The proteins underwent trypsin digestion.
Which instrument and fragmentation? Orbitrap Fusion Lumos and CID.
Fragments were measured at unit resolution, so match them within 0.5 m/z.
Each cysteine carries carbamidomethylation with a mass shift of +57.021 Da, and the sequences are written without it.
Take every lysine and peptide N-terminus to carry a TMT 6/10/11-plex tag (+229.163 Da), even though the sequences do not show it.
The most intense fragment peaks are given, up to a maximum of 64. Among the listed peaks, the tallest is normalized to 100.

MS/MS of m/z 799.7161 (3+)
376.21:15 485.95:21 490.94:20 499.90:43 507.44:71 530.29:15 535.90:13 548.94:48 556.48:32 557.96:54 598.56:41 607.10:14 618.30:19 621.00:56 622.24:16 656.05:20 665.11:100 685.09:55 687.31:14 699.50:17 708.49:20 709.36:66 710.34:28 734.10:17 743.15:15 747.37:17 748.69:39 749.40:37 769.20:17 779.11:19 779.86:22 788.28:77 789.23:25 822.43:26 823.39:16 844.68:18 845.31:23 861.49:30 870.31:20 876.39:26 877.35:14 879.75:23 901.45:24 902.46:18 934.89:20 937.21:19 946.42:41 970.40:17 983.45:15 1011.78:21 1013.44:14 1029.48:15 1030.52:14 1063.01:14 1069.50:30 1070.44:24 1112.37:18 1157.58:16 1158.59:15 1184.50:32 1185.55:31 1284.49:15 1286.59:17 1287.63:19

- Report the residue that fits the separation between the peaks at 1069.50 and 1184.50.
  The two peaks differ by 115.00; this matches aspartate (D), residue mass 115.03.

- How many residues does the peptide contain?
  It contains 17 residues.

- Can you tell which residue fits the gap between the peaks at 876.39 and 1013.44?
  Gap: 137.05 | Match: histidine (H) | Residue mass: 137.06

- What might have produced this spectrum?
  VSSDEEHTVDSCISDMK (0.99)

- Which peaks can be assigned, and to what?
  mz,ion
376.21,y1
507.44,y2 or b7^2
548.94,b8-H2O^2
557.96,b8^2
618.30,b4
665.11,b10^2
699.50,b11-H2O^2
708.49,b11^2
709.36,y4
710.34,y4 isotope
747.37,b5
788.28,b12^2
822.43,y5
823.39,y5 isotope
876.39,b6
877.35,b6 isotope
1013.44,b7
1069.50,y7
1070.44,y7 isotope
1184.50,y8

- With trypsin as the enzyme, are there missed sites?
  No missed cleavages.

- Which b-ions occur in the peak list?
  b4, b5, b6, b7, b8, b10, b11 and b12.